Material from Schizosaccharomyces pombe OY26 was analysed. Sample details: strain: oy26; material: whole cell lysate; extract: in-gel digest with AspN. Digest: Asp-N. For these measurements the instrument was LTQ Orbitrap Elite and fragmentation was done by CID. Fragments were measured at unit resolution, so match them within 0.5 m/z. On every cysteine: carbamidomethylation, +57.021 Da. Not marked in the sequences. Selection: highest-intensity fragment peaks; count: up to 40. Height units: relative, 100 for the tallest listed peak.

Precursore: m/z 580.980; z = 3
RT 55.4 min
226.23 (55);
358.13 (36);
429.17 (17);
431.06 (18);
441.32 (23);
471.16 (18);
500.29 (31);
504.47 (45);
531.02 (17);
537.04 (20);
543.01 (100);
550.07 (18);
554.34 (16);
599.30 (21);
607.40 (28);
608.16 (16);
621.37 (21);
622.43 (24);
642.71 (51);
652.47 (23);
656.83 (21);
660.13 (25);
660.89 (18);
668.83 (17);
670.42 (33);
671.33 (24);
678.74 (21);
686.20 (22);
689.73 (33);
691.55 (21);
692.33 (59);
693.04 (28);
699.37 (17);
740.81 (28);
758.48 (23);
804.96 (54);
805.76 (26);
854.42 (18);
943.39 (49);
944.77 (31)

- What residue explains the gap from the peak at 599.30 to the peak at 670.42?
  Difference 71.12, in line with alanine (A) (residue mass 71.04).

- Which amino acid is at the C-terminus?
  Asparagine, written N.

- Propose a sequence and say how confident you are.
  DDEAVRSGLKAVAAPKN [firm]

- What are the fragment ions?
  - 358.13: y3
- 429.17: y4
- 431.06: b4
- 500.29: y5
- 504.47: y15^3
- 543.01: y16^3
- 599.30: y6
- 621.37: b12^2
- 656.83: b13^2
- 670.42: y7
- 686.20: b6
- 691.55: y14^2
- 692.33: b14^2
- 740.81: b15^2
- 804.96: b16^2
- 943.39: b9

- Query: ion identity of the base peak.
  The signal at m/z 543.01 corresponds to y16^3, namely the last 16 residues (DEAVRSGLKAVAAPKN), charge 3+.